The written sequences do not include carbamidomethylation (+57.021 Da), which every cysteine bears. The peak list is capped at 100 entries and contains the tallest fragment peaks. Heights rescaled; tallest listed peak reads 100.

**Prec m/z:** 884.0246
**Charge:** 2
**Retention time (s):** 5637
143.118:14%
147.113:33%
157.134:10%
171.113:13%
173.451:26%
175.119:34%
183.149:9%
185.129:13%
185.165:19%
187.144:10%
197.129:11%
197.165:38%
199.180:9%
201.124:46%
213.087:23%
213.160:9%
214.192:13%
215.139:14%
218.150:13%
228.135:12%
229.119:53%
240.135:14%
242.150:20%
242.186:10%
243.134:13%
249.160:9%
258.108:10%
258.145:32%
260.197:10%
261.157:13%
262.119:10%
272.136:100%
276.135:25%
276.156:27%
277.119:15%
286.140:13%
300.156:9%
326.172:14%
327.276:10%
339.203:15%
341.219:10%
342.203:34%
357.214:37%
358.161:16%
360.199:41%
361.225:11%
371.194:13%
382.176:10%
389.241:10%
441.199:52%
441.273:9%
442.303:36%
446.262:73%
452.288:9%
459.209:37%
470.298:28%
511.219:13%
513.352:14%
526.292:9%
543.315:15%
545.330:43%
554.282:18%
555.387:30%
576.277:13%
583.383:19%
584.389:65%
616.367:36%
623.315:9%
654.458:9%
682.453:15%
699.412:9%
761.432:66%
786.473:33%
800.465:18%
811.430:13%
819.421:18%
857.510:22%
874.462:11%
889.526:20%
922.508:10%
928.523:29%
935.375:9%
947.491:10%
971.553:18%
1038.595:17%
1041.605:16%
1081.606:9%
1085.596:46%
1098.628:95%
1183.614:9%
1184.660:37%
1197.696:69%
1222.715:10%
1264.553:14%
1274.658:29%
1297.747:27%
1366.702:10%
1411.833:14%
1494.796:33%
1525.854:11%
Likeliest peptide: KIDILVNNAGLAVGLEK 99%
PTMs: none
Intensity explained: 35%
From protein: Oxidoreductase, short chain dehydrogenase/reductase family protein (sdh2, D5RB91)
Protein positions: 86-102
Organism: Fusobacterium nucleatum
Measured neutral mass: 1766.035 Da
Peak assignments: 446.262 = y_4 | 1085.596 = y_11 | 545.330 = y_5 | 357.214 = b_3 | 1184.660 = y_12 | 442.303 = a_4 | 616.367 = y_6 | 342.203 = int IDI | 786.473 = y_8 | 147.113 = y_1 | 258.145 = y_2-18 | 555.387 = a_5 | 470.298 = b_4 | 276.156 = y_2 | 1297.747 = y_13 | 857.510 = y_9 | 242.150 = int AGL | 583.383 = b_5 | 971.553 = y_10 | 1038.595 = b_10 | 682.453 = b_6 | 339.203 = b_3-18 | 214.192 = a_2 | 228.135 = int AVG | 1525.854 = y_15 | 389.241 = y_3 | 242.186 = b_2 | 341.219 = int GLAV | 1222.715 = b_12 | 300.156 = int GLE | 452.288 = b_4-18 | 654.458 = a_6 | 441.273 = int DILV

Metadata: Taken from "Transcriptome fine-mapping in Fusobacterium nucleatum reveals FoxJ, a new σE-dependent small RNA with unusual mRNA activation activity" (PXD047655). Sample from Fusobacterium nucleatum subsp. nucleatum ATCC 23726. Sample details: strain: ATCC 23726; material: cells; genome: NZ_CP028109.1. Digestion of the proteins employed trypsin. Run on Orbitrap Fusion, fragmented with HCD.